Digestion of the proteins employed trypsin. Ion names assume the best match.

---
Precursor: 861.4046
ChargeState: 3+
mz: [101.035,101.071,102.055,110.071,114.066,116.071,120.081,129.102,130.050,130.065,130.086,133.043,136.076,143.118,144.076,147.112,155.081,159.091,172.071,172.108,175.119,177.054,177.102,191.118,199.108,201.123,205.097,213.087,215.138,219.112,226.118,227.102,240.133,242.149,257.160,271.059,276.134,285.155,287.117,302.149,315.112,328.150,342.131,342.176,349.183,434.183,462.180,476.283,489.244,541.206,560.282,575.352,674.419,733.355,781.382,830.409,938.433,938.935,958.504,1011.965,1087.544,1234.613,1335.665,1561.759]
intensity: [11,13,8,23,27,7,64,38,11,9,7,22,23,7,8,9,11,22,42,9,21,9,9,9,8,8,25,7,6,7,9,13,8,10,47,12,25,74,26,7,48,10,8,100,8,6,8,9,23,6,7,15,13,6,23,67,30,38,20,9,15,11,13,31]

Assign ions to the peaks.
{"b4": 342.18, "b3": 285.16, "y7": 830.41, "imm. F": 120.08, "int PGC(+57.02)": 315.11, "a3": 257.16, "b2": 172.07, "y16 2+ isotope": 938.94, "y13": 1561.76, "y16 2+": 938.43, "int GFA": 276.13, "int GF": 205.10, "y13 2+": 781.38, "b5": 489.24, "imm. C(cam)": 133.04, "y1": 175.12, "y8": 958.50, "y9": 1087.54, "y11": 1335.67, "int PE": 227.10, "imm. Q": 101.07, "y10": 1234.61, "b1": 101.04, "int PG": 155.08, "int PET": 328.15, "int AIG": 242.15, "int GF-CO": 177.10, "int PQ": 226.12, "int FA-CO": 191.12, "y17 2+": 1011.97, "int FPGC(+57.02)": 462.18, "int PE-CO": 199.11, "a2": 144.08, "imm. E": 102.06, "y3": 349.18, "b6": 560.28, "int FA": 219.11, "int FPG": 302.15, "int PGC(+57.02)PE": 541.21, "y6": 733.36}

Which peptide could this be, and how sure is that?
1) (+43.01)-GAIGFAFPGC(+57.02)PETFEKPQQQSSR (confidence 90%)